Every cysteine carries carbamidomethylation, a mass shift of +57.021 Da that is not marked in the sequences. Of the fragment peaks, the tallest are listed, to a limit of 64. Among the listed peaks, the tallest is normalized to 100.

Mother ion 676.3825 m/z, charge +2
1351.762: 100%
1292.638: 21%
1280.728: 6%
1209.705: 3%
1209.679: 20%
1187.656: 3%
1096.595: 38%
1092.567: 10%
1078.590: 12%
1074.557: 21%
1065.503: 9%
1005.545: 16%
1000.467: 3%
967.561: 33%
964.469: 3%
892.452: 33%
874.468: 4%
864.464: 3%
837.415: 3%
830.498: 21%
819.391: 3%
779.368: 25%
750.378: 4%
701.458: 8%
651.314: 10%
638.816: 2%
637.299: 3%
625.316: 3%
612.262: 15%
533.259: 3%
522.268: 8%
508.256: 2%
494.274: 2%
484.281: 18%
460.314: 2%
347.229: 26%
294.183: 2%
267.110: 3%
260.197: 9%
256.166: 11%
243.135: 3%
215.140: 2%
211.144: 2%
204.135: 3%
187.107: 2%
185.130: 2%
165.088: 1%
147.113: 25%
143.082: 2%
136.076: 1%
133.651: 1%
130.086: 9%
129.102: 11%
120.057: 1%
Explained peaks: 147.11 [y1]; 260.20 [y2]; 347.23 [y3]; 460.31 [y4]; 701.46 [y6]; 830.50 [y7]; 967.56 [y8]; 484.28 [y8²⁺]; 1096.60 [y9]; 1209.68 [y10]; 1280.73 [y11]; 143.08 [b2]; 256.17 [b3]; 522.27 [b5]; 651.31 [b6]; 779.37 [b7]; 892.45 [b8]; 1005.55 [b9]; 1092.57 [b10]; 129.10 [y1-H2O]; 130.09 [y1-NH3]; 1078.59 [y9-H2O]; 494.27 [b9-H2O²⁺]; 1074.56 [b10-H2O]; 1187.66 [b11-H2O]; 864.46 [a8]; 1351.76 [precursor]; 185.13 [internal AI]; 215.14 [internal IE-CO]; 243.14 [internal IE]; 267.11 [internal EH]; 508.26 [internal HEQL]
Possible identities:
1. AAIEHEQLISLK (99%)
Mods: none; Elemental formula: C60H102N16O19; Monoisotopic mass: 1350.7507 Da; Error: -0.2 ppm; Bond coverage: 11 of 11; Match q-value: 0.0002; Precursor neutral mass: 1350.750 Da

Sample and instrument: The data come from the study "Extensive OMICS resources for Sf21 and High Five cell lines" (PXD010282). Species listed for the study: Spodoptera frugiperda and Trichoplusia ni. The sample: strain: High Five; material: cells; extract: tryptic peptides, high pH reversed-phase prefractionated; method: MaxQuant Andromeda peak list, HCD FTMS. Enzymatic digestion was performed using trypsin. Fragment peaks have been charge-reduced to 1+ wherever their charge could be determined.